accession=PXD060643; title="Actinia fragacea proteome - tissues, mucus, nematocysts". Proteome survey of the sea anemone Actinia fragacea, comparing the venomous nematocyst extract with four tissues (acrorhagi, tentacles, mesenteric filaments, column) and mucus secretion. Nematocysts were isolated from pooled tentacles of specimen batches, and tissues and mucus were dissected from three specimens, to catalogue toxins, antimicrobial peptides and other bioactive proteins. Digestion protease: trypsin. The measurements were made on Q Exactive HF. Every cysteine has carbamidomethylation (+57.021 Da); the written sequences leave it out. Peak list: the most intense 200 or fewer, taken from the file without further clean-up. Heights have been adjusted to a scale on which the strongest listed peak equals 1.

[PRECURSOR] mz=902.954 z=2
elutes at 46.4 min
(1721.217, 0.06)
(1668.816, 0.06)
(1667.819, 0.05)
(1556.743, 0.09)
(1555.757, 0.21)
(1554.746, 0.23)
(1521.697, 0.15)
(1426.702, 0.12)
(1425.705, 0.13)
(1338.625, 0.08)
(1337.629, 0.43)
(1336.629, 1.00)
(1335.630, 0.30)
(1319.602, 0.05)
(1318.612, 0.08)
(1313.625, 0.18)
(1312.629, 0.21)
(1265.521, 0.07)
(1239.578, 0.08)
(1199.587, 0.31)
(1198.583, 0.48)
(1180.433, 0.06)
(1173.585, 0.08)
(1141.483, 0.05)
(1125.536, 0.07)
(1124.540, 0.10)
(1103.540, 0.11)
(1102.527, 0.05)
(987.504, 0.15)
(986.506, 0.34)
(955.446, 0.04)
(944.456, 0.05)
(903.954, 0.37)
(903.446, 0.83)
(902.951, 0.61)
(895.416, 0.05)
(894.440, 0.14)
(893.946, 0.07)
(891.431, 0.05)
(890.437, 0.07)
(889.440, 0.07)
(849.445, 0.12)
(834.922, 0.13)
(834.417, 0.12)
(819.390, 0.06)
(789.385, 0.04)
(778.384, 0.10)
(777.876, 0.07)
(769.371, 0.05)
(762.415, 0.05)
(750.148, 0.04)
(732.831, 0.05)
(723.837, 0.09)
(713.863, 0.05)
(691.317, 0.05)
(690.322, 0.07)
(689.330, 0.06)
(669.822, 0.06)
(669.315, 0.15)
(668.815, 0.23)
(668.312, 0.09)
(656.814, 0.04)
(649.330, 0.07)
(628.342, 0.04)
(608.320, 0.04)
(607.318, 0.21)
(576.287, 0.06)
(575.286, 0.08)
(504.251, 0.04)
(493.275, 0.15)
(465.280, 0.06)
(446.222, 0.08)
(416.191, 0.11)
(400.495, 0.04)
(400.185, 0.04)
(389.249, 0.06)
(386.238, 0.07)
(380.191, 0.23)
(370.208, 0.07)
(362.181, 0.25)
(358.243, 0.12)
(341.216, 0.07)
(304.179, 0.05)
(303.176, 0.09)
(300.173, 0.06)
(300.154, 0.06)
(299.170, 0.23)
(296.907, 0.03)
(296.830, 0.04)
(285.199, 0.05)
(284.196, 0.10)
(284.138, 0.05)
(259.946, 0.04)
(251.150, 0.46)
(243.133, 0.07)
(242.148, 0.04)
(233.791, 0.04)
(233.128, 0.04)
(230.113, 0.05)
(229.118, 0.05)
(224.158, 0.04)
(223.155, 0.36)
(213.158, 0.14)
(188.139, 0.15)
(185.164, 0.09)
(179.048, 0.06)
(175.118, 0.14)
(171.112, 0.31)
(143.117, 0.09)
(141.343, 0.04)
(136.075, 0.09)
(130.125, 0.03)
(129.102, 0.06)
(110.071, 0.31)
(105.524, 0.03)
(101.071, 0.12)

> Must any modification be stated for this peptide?
No, none to report.

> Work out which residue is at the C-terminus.
Arginine, symbol R.

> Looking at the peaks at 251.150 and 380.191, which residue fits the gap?
The observed gap, 129.041, agrees with the residue mass of glutamate (E), 129.043.

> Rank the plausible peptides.
1. HLEINPDHSIMETLR (almost certain, 99%)

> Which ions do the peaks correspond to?
175.118: y1, 389.249: y3, 649.330: y5, 762.415: y6, 849.445: y7, 986.506: y8, 1198.583: y10, 1312.629: y11, 656.814: y11 2+, 1425.705: y12, 1554.746: y13, 777.876: y13 2+, 1667.819: y14, 834.417: y14 2+, 251.150: b2, 380.191: b3, 493.275: b4, 607.318: b5, 819.390: b7, 769.371: y13-NH3 2+, 362.181: b3-H2O, 223.155: a2, 465.280: a4, 893.946: parent-H2O 2+, 894.440: parent-NH3 2+, 902.951: parent 2+, 243.133: LE internal, 110.071: imm. H, 224.158: a2 iso1, 608.320: b5 iso1, 778.384: y13 2+ iso1, 834.922: y14 2+ iso1, 903.446: parent 2+ iso1, 903.954: parent 2+ iso2, 987.504: y8 iso1, 1199.587: y10 iso1, 1313.625: y11 iso1, 1426.702: y12 iso1, 1555.757: y13 iso1, 1668.816: y14 iso1

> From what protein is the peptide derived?
Heat shock protein HSP 90-alpha-like (LOC116301725, A0A6P8IJR4, Actinia tenebrosa), residues 627 to 641.

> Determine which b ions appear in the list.
b2, b3, b4, b5 and b7.